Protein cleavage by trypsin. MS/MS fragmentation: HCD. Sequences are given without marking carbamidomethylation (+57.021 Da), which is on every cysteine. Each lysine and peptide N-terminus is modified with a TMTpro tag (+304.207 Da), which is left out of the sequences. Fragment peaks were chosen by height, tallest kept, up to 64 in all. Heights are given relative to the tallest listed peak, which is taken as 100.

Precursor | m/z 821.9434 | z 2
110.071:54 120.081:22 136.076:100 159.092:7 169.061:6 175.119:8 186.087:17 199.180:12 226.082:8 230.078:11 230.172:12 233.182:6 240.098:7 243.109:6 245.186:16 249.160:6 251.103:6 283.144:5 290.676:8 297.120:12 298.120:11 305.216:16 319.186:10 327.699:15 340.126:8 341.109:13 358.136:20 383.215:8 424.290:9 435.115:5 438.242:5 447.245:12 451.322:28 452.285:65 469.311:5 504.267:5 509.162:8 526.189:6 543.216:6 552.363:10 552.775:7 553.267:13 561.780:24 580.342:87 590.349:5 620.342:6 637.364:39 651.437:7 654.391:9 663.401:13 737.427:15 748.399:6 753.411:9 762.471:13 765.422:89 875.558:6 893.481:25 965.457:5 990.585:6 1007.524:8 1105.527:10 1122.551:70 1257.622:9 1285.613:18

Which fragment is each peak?
136.076 [Y immonium] | 765.422 [b4] | 580.342 [b2] | 1122.551 [b7] | 452.285 [b1] | 637.364 [b3] | 893.481 [b5] | 120.081 [F immonium] | 358.136 [internal QND] | 1285.613 [b8] | 186.087 [internal QG] | 305.216 [tag ion] | 245.186 [y2] | 737.427 [a4] | 230.078 [internal ND] | 1105.527 [b7-NH3] | 1257.622 [a8] | 424.290 [a1] | 1007.524 [b6] | 620.342 [b3-NH3] | 748.399 [b4-NH3] | 243.109 [internal QN]

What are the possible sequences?
  FQGQQNDYILL (near certain, 99%)

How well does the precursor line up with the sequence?
The calculated value is m/z 821.9416, and the resulting error is +2.2 ppm.

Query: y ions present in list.
y2.

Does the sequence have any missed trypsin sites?
Missed cleavages: none.

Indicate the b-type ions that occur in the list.
b1, b2, b3, b4, b5, b6, b7 and b8.